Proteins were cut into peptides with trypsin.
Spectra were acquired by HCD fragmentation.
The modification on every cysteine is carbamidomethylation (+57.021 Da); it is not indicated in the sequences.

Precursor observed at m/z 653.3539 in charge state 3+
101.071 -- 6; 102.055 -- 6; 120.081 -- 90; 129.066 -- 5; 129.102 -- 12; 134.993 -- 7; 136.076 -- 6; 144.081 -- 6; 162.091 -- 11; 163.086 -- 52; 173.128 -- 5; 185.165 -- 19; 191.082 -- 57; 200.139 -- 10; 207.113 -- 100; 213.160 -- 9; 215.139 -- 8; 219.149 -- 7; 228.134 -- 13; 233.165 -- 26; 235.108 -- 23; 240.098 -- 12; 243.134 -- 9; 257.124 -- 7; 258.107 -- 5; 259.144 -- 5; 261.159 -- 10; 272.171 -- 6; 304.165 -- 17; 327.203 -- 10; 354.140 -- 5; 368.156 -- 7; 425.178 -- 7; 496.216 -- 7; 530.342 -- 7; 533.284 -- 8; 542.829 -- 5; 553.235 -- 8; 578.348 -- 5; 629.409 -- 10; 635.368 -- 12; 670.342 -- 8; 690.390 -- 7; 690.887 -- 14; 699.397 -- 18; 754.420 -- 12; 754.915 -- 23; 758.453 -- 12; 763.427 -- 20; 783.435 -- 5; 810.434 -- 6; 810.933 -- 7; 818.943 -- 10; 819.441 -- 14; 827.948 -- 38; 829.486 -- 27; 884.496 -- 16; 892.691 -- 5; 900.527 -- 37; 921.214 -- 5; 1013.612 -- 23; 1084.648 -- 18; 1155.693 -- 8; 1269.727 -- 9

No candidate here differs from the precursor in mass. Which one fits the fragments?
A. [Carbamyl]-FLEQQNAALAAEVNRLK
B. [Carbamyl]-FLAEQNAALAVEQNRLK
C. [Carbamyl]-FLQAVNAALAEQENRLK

Selected: A, [Carbamyl]-FLEQQNAALAAEVNRLK.

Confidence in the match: secure
Interpreted peaks:
ion	m/z
imm(Q)	101.071
imm(E)	102.055
imm(F)	120.081
y1-H2O+	129.102
a1+	163.086
b1+	191.082
y3-NH3++	200.139
int(LE-CO)	215.139
int(EQ-H2O)	240.098
int(LE)	243.134
int(QQ)	257.124
int(EQ)	258.107
b2+	304.165
int(AALA)	327.203
y4+	530.342
y10++	542.829
y11++	578.348
y5+	629.409
y12++	635.368
y13-H2O++	690.390
y13-NH3++	690.887
y13++	699.397
y14-H2O++	754.420
y14-NH3++	754.915
y6+	758.453
y14++	763.427
y15-H2O++	818.943
y15-NH3++	819.441
y15++	827.948
y7+	829.486
y16++	884.496
y8+	900.527
y9+	1013.612
y10+	1084.648
y11+	1155.693
y12+	1269.727